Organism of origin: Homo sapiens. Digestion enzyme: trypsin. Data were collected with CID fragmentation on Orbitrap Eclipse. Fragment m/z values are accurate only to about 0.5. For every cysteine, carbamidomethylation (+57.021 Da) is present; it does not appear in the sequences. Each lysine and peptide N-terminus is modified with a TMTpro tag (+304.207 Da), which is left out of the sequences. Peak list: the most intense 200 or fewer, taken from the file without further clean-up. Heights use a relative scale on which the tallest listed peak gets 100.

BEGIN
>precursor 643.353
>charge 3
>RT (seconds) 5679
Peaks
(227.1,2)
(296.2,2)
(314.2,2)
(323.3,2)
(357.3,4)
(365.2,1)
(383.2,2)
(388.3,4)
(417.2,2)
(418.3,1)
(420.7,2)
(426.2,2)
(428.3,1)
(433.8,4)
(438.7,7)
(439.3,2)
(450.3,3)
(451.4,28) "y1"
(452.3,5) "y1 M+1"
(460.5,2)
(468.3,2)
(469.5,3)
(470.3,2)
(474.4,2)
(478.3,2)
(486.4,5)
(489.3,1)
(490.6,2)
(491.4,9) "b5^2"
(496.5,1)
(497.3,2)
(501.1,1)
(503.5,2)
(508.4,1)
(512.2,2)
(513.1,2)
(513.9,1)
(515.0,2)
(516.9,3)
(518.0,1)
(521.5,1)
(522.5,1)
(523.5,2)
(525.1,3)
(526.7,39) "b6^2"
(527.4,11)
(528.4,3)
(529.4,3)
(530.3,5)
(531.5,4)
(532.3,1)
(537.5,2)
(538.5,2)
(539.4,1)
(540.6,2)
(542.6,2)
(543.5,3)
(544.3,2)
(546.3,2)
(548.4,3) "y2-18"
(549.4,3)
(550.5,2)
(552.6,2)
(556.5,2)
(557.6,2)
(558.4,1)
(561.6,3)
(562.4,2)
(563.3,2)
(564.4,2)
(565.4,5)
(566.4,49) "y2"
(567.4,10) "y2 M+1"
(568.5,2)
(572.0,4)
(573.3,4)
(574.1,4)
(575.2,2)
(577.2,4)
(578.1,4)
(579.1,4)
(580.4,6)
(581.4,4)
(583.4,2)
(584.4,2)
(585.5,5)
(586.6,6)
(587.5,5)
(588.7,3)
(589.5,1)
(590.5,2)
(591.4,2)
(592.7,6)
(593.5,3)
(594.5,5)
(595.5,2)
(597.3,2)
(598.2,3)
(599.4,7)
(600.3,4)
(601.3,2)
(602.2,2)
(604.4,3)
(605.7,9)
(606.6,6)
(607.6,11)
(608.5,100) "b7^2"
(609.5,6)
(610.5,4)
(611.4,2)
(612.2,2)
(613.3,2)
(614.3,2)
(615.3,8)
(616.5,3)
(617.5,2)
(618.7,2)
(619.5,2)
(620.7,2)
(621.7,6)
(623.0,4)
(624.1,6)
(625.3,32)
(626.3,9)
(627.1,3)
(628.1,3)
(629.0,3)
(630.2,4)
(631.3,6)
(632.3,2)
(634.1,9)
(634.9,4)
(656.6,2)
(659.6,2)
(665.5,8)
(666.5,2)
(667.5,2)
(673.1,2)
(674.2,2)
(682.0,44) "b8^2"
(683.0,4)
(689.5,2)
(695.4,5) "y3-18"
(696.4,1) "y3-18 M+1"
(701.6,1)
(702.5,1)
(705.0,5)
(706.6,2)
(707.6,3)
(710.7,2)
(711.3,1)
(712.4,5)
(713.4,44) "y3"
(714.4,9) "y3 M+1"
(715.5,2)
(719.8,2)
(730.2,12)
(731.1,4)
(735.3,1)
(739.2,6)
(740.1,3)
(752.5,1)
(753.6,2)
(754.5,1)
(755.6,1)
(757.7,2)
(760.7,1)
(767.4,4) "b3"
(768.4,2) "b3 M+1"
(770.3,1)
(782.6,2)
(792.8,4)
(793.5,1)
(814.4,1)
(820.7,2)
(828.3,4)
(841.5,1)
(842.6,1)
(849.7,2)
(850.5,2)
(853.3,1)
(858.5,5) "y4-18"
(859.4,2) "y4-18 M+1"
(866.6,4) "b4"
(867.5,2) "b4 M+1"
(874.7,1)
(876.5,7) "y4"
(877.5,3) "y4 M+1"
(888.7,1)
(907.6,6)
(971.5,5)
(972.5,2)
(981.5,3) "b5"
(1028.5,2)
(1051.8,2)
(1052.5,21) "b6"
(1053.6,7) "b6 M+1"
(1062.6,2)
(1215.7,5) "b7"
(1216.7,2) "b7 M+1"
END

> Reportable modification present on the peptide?
No reportable modification.

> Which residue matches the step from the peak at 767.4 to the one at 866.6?
The spacing of 99.2 matches valine (V), whose residue mass is 99.1.

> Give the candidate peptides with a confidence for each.
LYWVDAYFDK
Probability: 0.99

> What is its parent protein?
Low-density lipoprotein receptor-related protein 2 (LRP2, P98164), residues 884 to 893.